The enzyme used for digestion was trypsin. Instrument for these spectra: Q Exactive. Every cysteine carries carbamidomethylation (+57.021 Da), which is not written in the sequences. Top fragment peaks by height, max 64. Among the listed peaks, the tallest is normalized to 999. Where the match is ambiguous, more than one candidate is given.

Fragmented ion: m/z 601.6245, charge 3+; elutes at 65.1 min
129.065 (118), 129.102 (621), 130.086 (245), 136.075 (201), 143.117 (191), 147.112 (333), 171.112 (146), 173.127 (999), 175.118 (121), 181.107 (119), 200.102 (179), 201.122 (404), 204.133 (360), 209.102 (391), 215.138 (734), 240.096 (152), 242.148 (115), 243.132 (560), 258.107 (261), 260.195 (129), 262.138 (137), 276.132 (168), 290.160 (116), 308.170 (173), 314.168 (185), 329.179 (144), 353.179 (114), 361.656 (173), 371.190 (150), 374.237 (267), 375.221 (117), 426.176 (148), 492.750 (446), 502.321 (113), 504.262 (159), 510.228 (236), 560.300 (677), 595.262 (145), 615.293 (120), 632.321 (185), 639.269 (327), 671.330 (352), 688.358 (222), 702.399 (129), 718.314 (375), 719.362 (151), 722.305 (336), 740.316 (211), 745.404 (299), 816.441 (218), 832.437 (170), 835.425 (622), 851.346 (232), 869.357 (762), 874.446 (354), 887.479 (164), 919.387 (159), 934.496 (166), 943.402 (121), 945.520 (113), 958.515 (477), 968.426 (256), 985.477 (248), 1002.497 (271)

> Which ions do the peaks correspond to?
y(1)-H2O (129.102) | y(1)-NH3 (130.086) | y(1) (147.112) | a(2) (181.107) | y(2) (204.133) | b(2) (209.102) | b(3)-H2O (290.160) | b(3) (308.170) | b(7)-H2O++ (361.656) | y(4) (374.237) | b(8)-H2O++ (426.176) | b(5) (510.228) | y(6) (560.300) | b(6) (639.269) | y(7)-NH3 (671.330) | y(7) (688.358) | b(7)-H2O (722.305) | b(7) (740.316) | y(8) (835.425) | b(8)-H2O (851.346) | b(8) (869.357) | y(9) (934.496) | b(9) (968.426)

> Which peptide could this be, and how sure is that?
HAVSDETEVFQGEGLGK
Match confidence: confident
Likely also present: LEAANAELELK, 2+, precursor 600.83. Ions: b(2) (243.132) | y(2) (260.195) | b(3) (314.168) | y(4) (502.321) | y(6) (702.399) | y(7) (816.441) | y(8) (887.479) | y(9) (958.515)